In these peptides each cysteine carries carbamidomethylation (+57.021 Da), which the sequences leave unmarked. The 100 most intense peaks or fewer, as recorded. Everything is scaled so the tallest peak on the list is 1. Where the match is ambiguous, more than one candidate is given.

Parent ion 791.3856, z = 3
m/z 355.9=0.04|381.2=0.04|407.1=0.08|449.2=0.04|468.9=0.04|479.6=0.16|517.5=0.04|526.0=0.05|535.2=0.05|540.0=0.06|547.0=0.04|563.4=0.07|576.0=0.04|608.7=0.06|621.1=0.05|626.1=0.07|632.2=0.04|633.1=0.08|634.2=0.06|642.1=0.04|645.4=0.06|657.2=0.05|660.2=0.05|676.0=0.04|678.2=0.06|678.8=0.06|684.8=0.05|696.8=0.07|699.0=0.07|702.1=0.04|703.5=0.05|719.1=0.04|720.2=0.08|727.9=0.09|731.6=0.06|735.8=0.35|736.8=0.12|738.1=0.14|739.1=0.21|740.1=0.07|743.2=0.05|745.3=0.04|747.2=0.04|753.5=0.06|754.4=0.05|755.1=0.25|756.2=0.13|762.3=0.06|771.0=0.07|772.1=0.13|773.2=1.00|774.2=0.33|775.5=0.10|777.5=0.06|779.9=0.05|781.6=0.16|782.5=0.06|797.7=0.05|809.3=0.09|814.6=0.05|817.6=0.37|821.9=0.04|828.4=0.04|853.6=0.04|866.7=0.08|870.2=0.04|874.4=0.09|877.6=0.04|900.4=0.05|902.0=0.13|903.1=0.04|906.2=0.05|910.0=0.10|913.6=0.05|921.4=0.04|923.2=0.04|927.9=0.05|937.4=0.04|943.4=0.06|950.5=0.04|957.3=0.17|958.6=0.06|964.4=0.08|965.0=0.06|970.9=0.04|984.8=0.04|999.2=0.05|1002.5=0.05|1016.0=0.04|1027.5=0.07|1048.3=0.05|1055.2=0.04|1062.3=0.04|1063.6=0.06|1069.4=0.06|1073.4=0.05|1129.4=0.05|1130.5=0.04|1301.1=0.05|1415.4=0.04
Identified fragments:
ion	m/z
y(15)^2	817.6
y(14)^2	735.8
b(6)	739.1
y(9)	957.3
y(9)^2	479.6
b(7)	902.0
y(16)^2 or a(7)	874.4
b(5)	626.1
b(6) isotope	740.1
b(7) isotope	903.1
y(7)	745.3
b(12)	1415.4
y(6)	632.2
Proposed sequence: IYDYALYDNLGNPDLSADLAR, 98%
PTMs: none
Chemical formula: C106H158N26O36
Theoretical neutral mass: 2371.1332 Da
Mass error: +0.7 ppm
Explained intensity: 22%
Cleavages seen: 6 of 20
From protein: Lipoxygenase (KP509_07G087700, A0A8T2UK21)
Position in protein: 184-204
Taxon: Ceratopteris richardii
Residues whose order the peaks leave open: I1-A5, D8-N12, P13-D14, S16-R21

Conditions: Species sampled: Ceratopteris richardii. Experimental condition: run type: fraction series; material: frond extract; extract: native extract, size exclusion chromatography. Proteins were proteolysed with trypsin. Instrument of acquisition: Orbitrap Fusion. Fragments were measured at unit resolution, so match them within 0.5 m/z.